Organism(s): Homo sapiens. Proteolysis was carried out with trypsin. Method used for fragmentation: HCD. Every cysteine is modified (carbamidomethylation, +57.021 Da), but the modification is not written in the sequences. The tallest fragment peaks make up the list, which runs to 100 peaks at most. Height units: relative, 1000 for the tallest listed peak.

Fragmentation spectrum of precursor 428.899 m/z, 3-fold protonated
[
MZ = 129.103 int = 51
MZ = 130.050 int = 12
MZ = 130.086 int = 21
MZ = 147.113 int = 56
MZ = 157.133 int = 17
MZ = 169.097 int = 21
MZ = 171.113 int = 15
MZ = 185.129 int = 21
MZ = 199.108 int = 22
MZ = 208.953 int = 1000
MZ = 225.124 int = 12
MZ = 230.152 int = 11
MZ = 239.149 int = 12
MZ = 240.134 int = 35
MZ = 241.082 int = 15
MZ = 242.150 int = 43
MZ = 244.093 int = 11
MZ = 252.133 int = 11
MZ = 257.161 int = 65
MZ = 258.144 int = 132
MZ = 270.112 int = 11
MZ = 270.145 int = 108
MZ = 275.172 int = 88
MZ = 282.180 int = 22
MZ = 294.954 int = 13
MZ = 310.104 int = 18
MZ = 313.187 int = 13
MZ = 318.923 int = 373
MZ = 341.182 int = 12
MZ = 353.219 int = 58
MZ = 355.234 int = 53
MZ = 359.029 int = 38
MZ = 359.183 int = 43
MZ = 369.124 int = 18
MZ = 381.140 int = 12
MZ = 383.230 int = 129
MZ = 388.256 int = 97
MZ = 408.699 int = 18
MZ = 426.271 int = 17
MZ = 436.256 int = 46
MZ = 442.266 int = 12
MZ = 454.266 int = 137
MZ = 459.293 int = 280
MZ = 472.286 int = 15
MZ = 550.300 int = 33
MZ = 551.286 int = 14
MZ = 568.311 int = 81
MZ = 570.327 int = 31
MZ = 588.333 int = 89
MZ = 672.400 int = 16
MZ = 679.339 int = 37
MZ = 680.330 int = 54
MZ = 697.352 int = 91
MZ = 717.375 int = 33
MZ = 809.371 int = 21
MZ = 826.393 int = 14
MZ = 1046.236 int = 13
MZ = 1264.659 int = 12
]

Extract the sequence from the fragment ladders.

The precursor appears at m/z 428.899 with charge 3+; its neutral mass is 1283.675 Da.

y series | from C-terminus | start H2O + H+ (19.018):
y1 147.113: +128.095 = K
y2 275.172: +128.059 = Q
y3 388.256: +113.084 = L/I
y4 459.293: +71.037 = A
y5 588.333: +129.040 = E
y6 717.375: +129.042 = E
From the last y ion up to MH+: 567.31 = an unresolved gap

b ions read from the N-terminal end; the starting point is a proton (1.007):
b2 199.108: +198.101 = maybe P + T; order not shown
b3 270.145: +71.037 = A
b4 383.230: +113.085 = L/I
b5 454.266: +71.036 = A
b6 568.311: +114.045 = N
b7 697.352: +129.041 = E
b8 826.393: +129.041 = E

Reading, N- to C-terminus: [198.101]ALANEEALQK (unresolved stretches are given as masses). L stands for leucine or isoleucine, which have the same mass.

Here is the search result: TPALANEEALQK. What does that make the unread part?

TP accounts for the 198.101 gap (calc. 198.100).
Total: 1283.672 Da calculated, 1283.675 Da from the precursor.

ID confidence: very high
Matched peaks: y4 459.293, b5 454.266, y2-NH3 258.144, b4 383.230, b3 270.145, y3 388.256, b7 697.352, y5 588.333, y2 275.172, b6 568.311, y2-H2O 257.161, internal-PALA 353.219, y1 147.113, b7-NH3 680.330, a4 355.234, y1-H2O 129.103, b5-H2O 436.256, a3 242.150, b7-H2O 679.339, y6 717.375, b6-H2O 550.300, y5-H2O 570.327, b2 199.108, internal-PAL 282.180, internal-PA 169.097, internal-AL 185.129, b8-NH3 809.371, y1-NH3 130.086, internal-AL-CO 157.133, a5 426.271, a2 171.113, b6-NH3 551.286, b8 826.393, internal-ALQ 313.187, y4-NH3 442.266, y4^2 230.152, internal-NE 244.093, b3-H2O 252.133